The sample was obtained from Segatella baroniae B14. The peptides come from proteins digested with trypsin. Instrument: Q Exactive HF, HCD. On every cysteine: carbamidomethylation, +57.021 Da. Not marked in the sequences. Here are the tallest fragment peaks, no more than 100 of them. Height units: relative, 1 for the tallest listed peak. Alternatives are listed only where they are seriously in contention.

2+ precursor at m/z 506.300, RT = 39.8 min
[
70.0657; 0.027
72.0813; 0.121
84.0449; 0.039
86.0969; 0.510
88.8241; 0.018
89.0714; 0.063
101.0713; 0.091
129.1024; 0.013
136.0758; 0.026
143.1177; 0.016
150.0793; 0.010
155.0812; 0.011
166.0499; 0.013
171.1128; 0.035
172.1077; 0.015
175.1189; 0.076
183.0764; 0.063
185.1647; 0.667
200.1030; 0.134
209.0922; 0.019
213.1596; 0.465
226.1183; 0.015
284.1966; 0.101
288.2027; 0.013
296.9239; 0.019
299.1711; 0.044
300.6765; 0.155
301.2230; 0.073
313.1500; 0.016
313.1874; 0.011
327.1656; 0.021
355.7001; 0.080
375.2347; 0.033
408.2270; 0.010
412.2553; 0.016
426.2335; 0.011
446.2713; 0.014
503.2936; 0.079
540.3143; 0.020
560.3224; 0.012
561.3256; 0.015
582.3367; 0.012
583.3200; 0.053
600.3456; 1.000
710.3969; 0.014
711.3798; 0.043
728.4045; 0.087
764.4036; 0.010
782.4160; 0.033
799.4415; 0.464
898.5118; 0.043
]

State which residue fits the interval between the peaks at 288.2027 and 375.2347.
Delta = 87.0320; match: serine (S) (residue mass 87.0320).

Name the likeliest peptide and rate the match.
IVAQPGASLR
Estimated probability: 0.99

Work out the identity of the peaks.
m/z 70.0657: P immonium
m/z 72.0813: V immonium
m/z 84.0449: Q-NH3 immonium
m/z 86.0969: L/I immonium
m/z 101.0713: Q immonium
m/z 143.1177: VA-CO internal
m/z 155.0812: PG internal
m/z 171.1128: VA internal
m/z 172.1077: AQ-CO internal
m/z 175.1189: y(1)+
m/z 185.1647: a(2)+
m/z 200.1030: AQ internal
m/z 213.1596: b(2)+
m/z 226.1183: QP internal
m/z 284.1966: b(3)+
m/z 288.2027: y(2)+
m/z 299.1711: VAQ internal
m/z 300.6765: y(6)++
m/z 313.1500: PGAS internal
m/z 355.7001: y(7)-H2O++
m/z 375.2347: y(3)+
m/z 412.2553: b(4)+
m/z 426.2335: PGASL internal
m/z 446.2713: y(4)+
m/z 503.2936: y(5)+
m/z 582.3367: y(6)-H2O+
m/z 583.3200: y(6)-NH3+
m/z 600.3456: y(6)+
m/z 710.3969: y(7)-H2O+
m/z 711.3798: y(7)-NH3+
m/z 728.4045: y(7)+
m/z 782.4160: y(8)-NH3+
m/z 799.4415: y(8)+
m/z 898.5118: y(9)+